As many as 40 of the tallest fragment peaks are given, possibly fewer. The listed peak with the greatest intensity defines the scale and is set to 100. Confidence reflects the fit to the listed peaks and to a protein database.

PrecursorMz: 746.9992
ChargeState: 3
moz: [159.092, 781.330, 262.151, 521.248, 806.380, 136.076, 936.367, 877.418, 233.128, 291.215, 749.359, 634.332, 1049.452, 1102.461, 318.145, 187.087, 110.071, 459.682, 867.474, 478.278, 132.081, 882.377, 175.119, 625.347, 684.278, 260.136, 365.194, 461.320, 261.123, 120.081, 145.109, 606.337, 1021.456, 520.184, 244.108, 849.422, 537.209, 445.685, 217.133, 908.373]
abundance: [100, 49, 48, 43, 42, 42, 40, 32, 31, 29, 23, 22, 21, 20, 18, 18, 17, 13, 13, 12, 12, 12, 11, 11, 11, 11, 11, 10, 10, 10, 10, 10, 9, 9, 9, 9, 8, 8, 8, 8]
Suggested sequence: (+144.10)-DFNLDGAPYGYTPFC(+57.02)DSR
Confidence: very high
Modified residues: an iTRAQ 4-plex tag on the N-terminus and carbamidomethylation on C15
Molecular formula: C97[13C]3H139N24[15N]O32S
Monoisotopic mass: 2237.9810 Da
Mass error: -2.3 ppm
Explained intensity: 58%
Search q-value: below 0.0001
Measured neutral mass: 2237.976 Da
Stretches of unproven order: F2-N3, P8-Y9, G10-Y11, C15-D16
Marked peaks: 781.330 y6+ | 262.151 y2+ | 521.248 b3+ | 806.380 b6+ | 136.076 imm(Y) | 877.418 b7+ | 233.128 int(PY-CO) | 749.359 b5+ | 634.332 b4+ | 1102.461 y9+ | 318.145 int(PYG) | 882.377 y7+ | 175.119 y1+ | 684.278 y5+ | 260.136 b1+ | 261.123 int(PY) | 120.081 imm(F) | 145.109 intact tag | 606.337 a4+ | 520.184 y4-NH3+ | 849.422 a7+ | 537.209 y4+

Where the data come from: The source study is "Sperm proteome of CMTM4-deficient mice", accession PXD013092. Organism(s): Mus musculus. Sample conditions: material: sperm; itraq mix: Cmtm4 knockout and wild type. The protein sample was treated with trypsin for digestion. The spectra were recorded on Q Exactive.